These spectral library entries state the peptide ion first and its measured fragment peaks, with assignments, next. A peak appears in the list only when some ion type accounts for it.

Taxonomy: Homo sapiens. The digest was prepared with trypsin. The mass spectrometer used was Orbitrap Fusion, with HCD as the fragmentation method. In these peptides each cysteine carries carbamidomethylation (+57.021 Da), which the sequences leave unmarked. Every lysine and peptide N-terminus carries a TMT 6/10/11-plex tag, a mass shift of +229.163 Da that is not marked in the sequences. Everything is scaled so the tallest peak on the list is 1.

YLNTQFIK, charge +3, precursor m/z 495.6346
101.071 0.07 (Q immonium)
120.081 0.37 (F immonium)
212.103 0.02 (int(TQ-H2O))
230.114 0.05 (int(TQ))
230.170 0.15 (tag ion)
365.238 0.05 (a1)
376.275 1.00 (y1)
393.233 0.28 (b1)
478.324 0.05 (a2)
489.360 0.67 (y2)
506.317 0.43 (b2)
592.366 0.06 (a3)
620.361 0.59 (b3)
636.428 0.66 (y3)
693.413 0.06 (a4)
703.399 0.12 (b4-H2O)
721.409 0.19 (b4)
747.461 0.09 (y4-NH3)
764.487 0.04 (y4)
821.472 0.06 (a5)
831.455 0.04 (b5-H2O)
849.467 0.27 (b5)
968.537 0.02 (a6)
996.536 0.05 (b6)
Probability correct: 99%